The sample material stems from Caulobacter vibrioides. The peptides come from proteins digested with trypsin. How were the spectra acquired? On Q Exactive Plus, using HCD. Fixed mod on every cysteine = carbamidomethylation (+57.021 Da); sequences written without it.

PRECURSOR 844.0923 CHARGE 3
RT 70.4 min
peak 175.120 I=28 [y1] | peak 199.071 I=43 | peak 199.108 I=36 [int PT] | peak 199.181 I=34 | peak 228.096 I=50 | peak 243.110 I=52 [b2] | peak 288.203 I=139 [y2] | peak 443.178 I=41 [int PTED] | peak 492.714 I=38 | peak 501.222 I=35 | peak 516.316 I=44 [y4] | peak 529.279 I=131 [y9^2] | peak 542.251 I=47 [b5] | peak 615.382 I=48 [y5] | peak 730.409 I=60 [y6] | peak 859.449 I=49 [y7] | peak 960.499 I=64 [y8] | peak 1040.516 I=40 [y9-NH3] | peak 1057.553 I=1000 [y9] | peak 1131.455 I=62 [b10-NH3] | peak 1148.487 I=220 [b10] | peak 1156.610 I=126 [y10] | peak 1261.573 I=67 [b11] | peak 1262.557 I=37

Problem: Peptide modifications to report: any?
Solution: No, none to report.

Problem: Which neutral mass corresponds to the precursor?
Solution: The value is 2529.255 Da, the product of (m/z − 1.00728) and 3.

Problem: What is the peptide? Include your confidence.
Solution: NQGLEENFSEILVPTEDVVEIR
Estimated probability: 0.99

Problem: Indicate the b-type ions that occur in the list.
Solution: b2, b5, b10 and b11.